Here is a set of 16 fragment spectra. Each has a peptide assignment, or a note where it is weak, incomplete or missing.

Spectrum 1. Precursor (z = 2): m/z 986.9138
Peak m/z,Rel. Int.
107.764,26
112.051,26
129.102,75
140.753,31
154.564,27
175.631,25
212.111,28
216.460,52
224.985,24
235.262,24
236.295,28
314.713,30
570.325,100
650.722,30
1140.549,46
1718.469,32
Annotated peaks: nothing assigned
Potential peptides: no confident match

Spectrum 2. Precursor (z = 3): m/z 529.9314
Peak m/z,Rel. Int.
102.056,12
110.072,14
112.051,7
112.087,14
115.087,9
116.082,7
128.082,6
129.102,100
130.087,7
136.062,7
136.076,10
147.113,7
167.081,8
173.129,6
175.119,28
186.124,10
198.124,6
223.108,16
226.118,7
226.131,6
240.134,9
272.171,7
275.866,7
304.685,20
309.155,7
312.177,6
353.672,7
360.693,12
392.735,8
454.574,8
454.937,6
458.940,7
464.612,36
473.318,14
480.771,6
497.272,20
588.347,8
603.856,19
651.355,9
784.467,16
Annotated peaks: nothing assigned
Potential peptides: unidentified

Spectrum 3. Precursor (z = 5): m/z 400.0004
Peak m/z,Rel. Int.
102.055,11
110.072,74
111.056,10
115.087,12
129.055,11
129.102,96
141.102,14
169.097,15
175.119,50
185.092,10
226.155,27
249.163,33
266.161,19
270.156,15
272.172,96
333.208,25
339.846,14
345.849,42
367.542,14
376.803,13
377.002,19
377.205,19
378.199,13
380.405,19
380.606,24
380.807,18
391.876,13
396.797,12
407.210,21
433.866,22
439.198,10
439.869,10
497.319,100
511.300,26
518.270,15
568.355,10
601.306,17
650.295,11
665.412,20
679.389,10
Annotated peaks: nothing assigned
Potential peptides: unassigned

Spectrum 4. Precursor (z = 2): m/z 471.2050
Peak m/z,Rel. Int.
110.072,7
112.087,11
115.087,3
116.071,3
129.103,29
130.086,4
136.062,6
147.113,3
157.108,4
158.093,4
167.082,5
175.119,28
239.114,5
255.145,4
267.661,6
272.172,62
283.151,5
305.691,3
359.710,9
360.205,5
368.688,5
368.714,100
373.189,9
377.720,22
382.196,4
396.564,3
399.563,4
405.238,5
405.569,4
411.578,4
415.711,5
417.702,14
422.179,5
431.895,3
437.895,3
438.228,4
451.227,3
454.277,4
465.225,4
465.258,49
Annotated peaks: nothing assigned
Potential peptides: unassigned

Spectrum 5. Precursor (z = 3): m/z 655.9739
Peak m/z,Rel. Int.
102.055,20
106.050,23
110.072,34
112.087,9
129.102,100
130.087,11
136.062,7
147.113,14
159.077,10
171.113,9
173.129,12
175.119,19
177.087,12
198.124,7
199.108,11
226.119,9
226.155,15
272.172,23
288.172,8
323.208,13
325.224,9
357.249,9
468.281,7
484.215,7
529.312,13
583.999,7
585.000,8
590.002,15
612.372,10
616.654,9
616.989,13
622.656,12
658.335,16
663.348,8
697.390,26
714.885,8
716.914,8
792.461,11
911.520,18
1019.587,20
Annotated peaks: nothing assigned
Potential peptides: none found

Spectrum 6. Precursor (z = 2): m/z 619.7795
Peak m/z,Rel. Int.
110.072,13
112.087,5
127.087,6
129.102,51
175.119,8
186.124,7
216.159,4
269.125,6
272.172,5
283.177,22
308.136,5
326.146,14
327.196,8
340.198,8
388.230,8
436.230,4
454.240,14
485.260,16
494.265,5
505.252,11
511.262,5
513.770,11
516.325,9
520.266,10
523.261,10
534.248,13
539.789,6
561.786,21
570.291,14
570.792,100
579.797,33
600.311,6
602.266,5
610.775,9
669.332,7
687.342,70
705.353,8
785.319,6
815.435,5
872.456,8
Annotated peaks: 112.087 Imm-R-NH3; 186.124 int(GK); 269.125 b4+; 283.177 int(PGK); 308.136 b5-H2O+; 326.146 b5+; 340.198 int(GPGK); 436.230 b6-H2O+; 454.240 b6+; 485.260 y10-H3PO4++; 511.262 b12-H3PO4++; 513.770 y11-H3PO4++; 523.261 b7-H3PO4+; 534.248 y10++; 570.792 precursor-H3PO4++; 600.311 y6-H2O+; 610.775 precursor-H2O++; 687.342 y7-H3PO4+; 785.319 y7+; 815.435 y8-H3PO4+; 872.456 y9-H3PO4+
Potential peptides:
#1 GGGPGKS[+79.9663]PTRGST (0.50)
#2 GGGPGKSPTRGS[+79.9663]T (0.25)
#3 GGGPGKSPT[+79.9663]RGST (0.20)
The site of the modification is ambiguous.

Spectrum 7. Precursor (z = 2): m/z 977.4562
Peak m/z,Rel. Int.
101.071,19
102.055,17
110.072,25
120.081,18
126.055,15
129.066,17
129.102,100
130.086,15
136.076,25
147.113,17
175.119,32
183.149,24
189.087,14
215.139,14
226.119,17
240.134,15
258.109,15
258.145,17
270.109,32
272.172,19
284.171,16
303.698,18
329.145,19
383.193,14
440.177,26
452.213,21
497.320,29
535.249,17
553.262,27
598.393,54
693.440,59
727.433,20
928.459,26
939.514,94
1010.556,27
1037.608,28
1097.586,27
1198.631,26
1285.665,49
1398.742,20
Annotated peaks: 101.071 Imm-Q; 102.055 Imm-E; 129.102 y1-H2O+; 130.086 y1-NH3+; 147.113 y1+; 189.087 b2+; 258.109 b3-H3PO4+; 258.145 y2-NH3+; 329.145 b4-H3PO4+; 598.393 y5+; 727.433 y6+; 928.459 precursor-H3PO4++; 939.514 y8+; 1010.556 y9+; 1097.586 y10+; 1198.631 y11+; 1285.665 y12+; 1398.742 y13+
Potential peptides:
#1 TSS[+79.9663]AELSTSAPDEPLLQK (0.90)
#2 TS[+79.9663]SAELSTSAPDEPLLQK (0.05)
The site of the modification is ambiguous.
Calculated monoisotopic mass: 1952.8980 Da
Bond coverage: 10 of 17

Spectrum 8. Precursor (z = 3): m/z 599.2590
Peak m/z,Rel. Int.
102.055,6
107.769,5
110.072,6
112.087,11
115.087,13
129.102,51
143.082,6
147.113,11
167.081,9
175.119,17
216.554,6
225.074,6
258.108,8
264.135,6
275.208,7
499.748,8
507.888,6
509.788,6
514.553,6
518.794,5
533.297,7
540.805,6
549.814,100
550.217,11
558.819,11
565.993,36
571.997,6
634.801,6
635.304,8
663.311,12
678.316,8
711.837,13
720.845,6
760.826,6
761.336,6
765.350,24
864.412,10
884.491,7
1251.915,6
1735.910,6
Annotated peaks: nothing assigned
Potential peptides: not identified

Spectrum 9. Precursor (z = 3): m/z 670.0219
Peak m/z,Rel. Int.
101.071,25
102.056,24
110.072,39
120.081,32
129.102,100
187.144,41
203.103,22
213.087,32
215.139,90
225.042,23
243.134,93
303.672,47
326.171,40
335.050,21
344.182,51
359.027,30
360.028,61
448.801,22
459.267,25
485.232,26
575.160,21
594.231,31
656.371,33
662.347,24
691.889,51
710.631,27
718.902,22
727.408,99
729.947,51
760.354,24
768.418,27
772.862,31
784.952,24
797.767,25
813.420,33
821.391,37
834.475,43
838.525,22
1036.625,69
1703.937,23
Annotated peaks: nothing assigned
Potential peptides: no confident match

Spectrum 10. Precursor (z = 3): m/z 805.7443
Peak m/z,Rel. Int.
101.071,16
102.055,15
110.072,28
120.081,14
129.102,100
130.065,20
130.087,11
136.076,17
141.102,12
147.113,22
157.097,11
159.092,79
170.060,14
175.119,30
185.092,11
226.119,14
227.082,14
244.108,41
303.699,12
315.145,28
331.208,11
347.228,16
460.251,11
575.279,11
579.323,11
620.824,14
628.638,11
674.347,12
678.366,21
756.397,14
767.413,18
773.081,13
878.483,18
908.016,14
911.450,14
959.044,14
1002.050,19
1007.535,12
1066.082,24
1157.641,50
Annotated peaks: 101.071 Imm-Q; 102.055 Imm-E; 129.102 y1-H2O+; 130.087 y1-NH3+; 147.113 y1+; 159.092 Imm-W; 244.108 b2+; 315.145 b3+; 347.228 y3+; 579.323 y11-H3PO4++; 620.824 b12-NH3++; 678.366 y6+; 773.081 precursor-H3PO4+++; 878.483 y8+; 908.016 y17-H3PO4++; 911.450 b17-NH3++; 1002.050 y19-H3PO4++; 1007.535 y18++; 1066.082 y21-H3PO4++; 1157.641 y11-H3PO4+
Potential peptides:
#1 WGASTATTQKKPS[+79.9663]ISITTESLK (0.90)
#2 WGASTATTQKKPSIS[+79.9663]ITTESLK (0.05)
The site of the modification is ambiguous.
Calculated monoisotopic mass: 2414.2094 Da
Bond coverage: 7 of 21

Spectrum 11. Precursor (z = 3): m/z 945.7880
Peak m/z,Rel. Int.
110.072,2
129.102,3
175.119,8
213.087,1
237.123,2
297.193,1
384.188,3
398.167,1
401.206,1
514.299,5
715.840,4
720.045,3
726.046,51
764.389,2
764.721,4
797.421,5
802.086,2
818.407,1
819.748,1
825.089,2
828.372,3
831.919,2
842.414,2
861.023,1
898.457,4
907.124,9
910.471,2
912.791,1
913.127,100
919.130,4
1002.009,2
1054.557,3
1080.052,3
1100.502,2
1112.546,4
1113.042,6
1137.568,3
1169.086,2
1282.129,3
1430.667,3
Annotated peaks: nothing assigned
Potential peptides: none found

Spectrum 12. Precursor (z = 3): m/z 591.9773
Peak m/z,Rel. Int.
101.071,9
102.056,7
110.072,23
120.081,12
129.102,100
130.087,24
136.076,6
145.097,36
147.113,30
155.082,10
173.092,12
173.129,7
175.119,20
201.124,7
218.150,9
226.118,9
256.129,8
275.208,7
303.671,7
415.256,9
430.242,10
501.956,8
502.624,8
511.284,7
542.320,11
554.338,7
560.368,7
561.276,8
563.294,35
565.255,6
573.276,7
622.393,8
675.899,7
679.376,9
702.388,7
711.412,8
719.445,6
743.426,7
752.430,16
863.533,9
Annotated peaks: 101.071 Imm-Q; 120.081 Imm-F; 129.102 y1-H2O+; 130.087 y1-NH3+; 145.097 a2+; 147.113 y1+; 155.082 b2-H2O+; 173.092 b2+; 256.129 b3-H3PO4+; 275.208 y2+; 560.368 y9++; 622.393 y5+; 752.430 y13-H3PO4++; 863.533 y7+
Potential peptides:
#1 TAT[+79.9663]ADDKKLQFSLKK (0.98)
Calculated monoisotopic mass: 1772.9074 Da
Bond coverage: 6 of 14

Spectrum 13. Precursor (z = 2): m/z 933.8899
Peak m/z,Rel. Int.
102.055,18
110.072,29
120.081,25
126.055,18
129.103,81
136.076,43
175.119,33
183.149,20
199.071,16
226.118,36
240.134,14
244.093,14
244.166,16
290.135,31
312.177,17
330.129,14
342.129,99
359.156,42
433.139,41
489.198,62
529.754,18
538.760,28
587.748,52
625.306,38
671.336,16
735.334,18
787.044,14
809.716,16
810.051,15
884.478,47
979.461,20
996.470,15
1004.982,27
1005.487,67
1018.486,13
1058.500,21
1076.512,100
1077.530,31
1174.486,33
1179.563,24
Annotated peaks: nothing assigned
Potential peptides: none found

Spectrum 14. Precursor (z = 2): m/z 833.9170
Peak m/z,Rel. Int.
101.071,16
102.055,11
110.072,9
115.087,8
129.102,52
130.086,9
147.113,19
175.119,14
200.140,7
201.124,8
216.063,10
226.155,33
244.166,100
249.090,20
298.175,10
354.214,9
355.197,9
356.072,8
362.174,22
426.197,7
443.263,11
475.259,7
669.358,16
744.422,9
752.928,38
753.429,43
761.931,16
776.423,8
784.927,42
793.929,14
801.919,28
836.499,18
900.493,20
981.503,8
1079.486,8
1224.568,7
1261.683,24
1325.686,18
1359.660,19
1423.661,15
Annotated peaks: 101.071 Imm-Q; 102.055 Imm-E; 129.102 y1-H2O+; 130.086 y1-NH3+; 147.113 y1+; 201.124 int(LS); 226.155 y2-H2O+; 244.166 y2+; 249.090 b2+; 298.175 b3-CH4SO+; 354.214 y3-H2O+; 355.197 y3-NH3+; 362.174 b3+; 426.197 int(PEAQ); 443.263 y4+; 475.259 b4+; 669.358 y6+; 784.927 precursor-H3PO4++; 801.919 precursor-CH4SO++; 900.493 b8-H3PO4+; 981.503 y9-H3PO4+; 1079.486 y9+; 1224.568 b10+; 1325.686 b12-H3PO4+; 1359.660 b12-CH4SO+; 1423.661 b12+
Potential peptides:
#1 TM[+15.9949]LLLSRS[+79.9663]PEAQPK (0.85)
#2 TM[+15.9949]LLLS[+79.9663]RSPEAQPK (0.15)
The site of the modification is ambiguous.
Calculated monoisotopic mass: 1665.8161 Da
Bond coverage: 8 of 13

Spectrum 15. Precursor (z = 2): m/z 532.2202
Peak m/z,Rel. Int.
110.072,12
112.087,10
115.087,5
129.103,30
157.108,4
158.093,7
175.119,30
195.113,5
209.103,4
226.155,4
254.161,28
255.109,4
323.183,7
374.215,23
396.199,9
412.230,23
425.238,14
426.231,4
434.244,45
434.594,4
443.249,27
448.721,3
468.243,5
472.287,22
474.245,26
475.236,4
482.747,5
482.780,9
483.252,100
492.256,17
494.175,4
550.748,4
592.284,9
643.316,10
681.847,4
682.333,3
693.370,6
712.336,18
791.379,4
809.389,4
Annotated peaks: nothing assigned
Potential peptides: no peptide assigned

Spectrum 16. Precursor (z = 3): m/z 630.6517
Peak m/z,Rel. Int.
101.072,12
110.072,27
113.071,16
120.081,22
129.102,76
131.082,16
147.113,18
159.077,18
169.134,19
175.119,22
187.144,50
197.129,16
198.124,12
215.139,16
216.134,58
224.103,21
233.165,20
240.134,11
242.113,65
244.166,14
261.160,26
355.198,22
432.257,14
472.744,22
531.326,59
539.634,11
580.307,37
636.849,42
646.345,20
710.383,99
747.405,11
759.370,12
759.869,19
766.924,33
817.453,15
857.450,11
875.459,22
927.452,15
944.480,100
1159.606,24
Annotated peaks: 101.072 Imm-Q; 120.081 Imm-F; 129.102 y1-H2O+; 131.082 a2+; 147.113 y1+; 159.077 b2+; 187.144 int(TI-CO); 197.129 int(TI-H2O); 198.124 int(SK-H2O); 215.139 int(TI); 216.134 int(SK); 233.165 int(IF-CO); 242.113 b3-H2O+; 261.160 int(IF); 355.198 b4-H2O+; 432.257 y3+; 472.744 y8-H3PO4++; 531.326 y4+; 580.307 y10-H3PO4++; 636.849 y11-H3PO4++; 710.383 y12-H3PO4++; 747.405 y6+; 759.370 y12++; 759.869 y12++ isotope; 766.924 y13-H3PO4++; 817.453 y14-H3PO4++; 857.450 y7-H2O+; 875.459 y7+; 944.480 y8-H3PO4+; 1159.606 y10-H3PO4+
Potential peptides:
#1 ASTIFLSKS[+79.9663]QTDVREK (0.95)
Calculated monoisotopic mass: 1888.9296 Da
Bond coverage: 7 of 15

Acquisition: organism=Homo sapiens. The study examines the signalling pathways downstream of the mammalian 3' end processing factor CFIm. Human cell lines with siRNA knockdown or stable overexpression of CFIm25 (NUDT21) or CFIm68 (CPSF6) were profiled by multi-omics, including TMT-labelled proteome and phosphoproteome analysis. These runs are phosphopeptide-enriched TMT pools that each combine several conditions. Analysis was carried out on Q Exactive HF.